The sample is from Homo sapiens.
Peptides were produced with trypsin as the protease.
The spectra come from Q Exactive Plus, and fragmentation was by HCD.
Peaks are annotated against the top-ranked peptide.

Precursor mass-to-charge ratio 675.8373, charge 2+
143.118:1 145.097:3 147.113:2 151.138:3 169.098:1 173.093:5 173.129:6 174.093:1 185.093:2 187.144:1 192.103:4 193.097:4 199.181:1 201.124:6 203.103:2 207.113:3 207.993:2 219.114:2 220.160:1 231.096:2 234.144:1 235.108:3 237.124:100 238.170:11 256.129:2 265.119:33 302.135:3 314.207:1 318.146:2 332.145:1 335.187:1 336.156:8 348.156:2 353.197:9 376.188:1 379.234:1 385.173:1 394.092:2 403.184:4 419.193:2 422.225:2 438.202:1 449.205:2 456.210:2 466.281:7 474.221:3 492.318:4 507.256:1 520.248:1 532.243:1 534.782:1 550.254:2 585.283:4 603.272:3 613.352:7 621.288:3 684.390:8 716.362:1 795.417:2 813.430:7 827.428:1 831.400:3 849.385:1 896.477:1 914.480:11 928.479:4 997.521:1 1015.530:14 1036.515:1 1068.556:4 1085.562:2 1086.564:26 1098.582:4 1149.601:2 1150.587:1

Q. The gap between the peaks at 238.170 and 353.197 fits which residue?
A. The observed gap, 115.027, agrees with the residue mass of aspartate (D), 115.027.

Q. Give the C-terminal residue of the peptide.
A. K (lysine).

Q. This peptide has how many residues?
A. Length: 12 residues.

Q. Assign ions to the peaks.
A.
151.138: y(1)+ +K[+4.0251]
238.170: y(2)+ +S
353.197: y(3)+ +D
466.281: y(4)+ +I
613.352: y(5)+ +F
684.390: y(6)+ +A
813.430: y(7)+ +E
914.480: y(8)+ +T
1015.530: y(9)+ +T
1086.564: y(10)+ +A
265.119: b(2)+ +TY
336.156: b(3)+ +A
220.160: y(2)-H2O+
335.187: y(3)-H2O+
795.417: y(7)-H2O+
997.521: y(9)-H2O+
1068.556: y(10)-H2O+
534.782: y(10)-H2O++
318.146: b(3)-H2O+
419.193: b(4)-H2O+
237.124: a(2)+
145.097: internal AT-CO
173.093: internal AT
185.093: internal TT-H2O
203.103: internal TT
207.113: internal YA-CO
219.114: internal AF
231.096: internal TE
235.108: internal YA
302.135: internal TEA
332.145: internal TTE
348.156: internal EAF
376.188: internal FID
403.184: internal ATTE
449.205: internal TEAF

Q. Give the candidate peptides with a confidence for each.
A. TYATTEAFIDSK[+4.0251]
Estimated confidence: confident, 99%
Not ruled out: n/a

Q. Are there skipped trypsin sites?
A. No, none.